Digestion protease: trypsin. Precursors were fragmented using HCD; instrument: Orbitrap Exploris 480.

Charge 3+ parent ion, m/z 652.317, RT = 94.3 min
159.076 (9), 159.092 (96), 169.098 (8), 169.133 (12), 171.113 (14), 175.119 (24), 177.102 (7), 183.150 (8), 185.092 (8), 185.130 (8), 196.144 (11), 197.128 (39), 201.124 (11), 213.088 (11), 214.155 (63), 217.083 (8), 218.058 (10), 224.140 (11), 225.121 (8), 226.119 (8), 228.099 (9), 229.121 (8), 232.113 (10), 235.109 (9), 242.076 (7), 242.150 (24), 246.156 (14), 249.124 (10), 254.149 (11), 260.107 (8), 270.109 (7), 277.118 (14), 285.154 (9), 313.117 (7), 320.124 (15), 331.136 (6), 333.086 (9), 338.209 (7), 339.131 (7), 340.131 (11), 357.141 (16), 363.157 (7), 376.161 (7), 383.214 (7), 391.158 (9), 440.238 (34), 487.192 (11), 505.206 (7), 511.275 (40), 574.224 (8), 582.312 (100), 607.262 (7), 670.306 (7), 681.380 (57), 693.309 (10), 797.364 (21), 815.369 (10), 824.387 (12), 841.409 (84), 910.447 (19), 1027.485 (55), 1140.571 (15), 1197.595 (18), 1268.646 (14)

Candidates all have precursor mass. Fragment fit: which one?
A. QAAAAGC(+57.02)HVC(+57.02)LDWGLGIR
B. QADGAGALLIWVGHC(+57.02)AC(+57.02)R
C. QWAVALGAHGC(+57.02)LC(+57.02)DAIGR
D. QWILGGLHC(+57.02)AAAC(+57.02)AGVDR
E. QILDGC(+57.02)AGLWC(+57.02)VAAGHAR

Chosen: E (QILDGC(+57.02)AGLWC(+57.02)VAAGHAR).

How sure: 0.99
Explained peaks:
159.092	imm. W
171.113	int GL
175.119	y(1)+
214.155	a(2)+
218.058	int GC(+57.02)
224.140	b(2)-H2O+
225.121	b(2)-NH3+
232.113	int C(+57.02)V-CO
242.150	b(2)+
246.156	y(2)+
260.107	int C(+57.02)V
333.086	int DGC(+57.02)
338.209	b(3)-NH3+
383.214	y(3)+
440.238	y(4)+
511.275	y(5)+
582.312	y(6)+
681.380	y(7)+
797.364	b(8)-H2O+
815.369	b(8)+
824.387	y(8)-NH3+
841.409	y(8)+
910.447	b(9)-H2O+
1027.485	y(9)+
1140.571	y(10)+
1197.595	y(11)+
1268.646	y(12)+